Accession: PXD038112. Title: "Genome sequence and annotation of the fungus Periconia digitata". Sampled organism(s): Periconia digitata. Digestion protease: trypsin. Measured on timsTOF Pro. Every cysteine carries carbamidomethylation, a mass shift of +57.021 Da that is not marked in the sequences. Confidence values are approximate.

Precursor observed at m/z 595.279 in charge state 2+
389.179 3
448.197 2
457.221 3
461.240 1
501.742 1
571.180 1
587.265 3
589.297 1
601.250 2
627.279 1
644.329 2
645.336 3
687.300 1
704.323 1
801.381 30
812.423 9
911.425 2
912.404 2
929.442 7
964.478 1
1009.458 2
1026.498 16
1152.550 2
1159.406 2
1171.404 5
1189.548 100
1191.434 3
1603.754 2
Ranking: {"YPQPDQQSAR": "99%"}
Mods: none; Theoretical neutral mass: 1188.5523 Da; Share of listed intensity explained: 80%; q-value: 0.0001; Source protein: Uncharacterized protein (PDIGIT_LOCUS5206, A0A9W4UBY5); Taxon: Periconia digitata; Stretches of unproven order: Q7-R10
Assigned peaks: {"389.179": "b(3)", "461.240": "y(4)", "589.297": "y(5)", "601.250": "b(5)", "687.300": "y(6)-NH3", "704.323": "y(6)", "801.381": "y(7)", "911.425": "y(8)-H2O", "912.404": "y(8)-NH3", "929.442": "y(8)", "1009.458": "y(9)-NH3", "1026.498": "y(9)", "1189.548": "precursor"}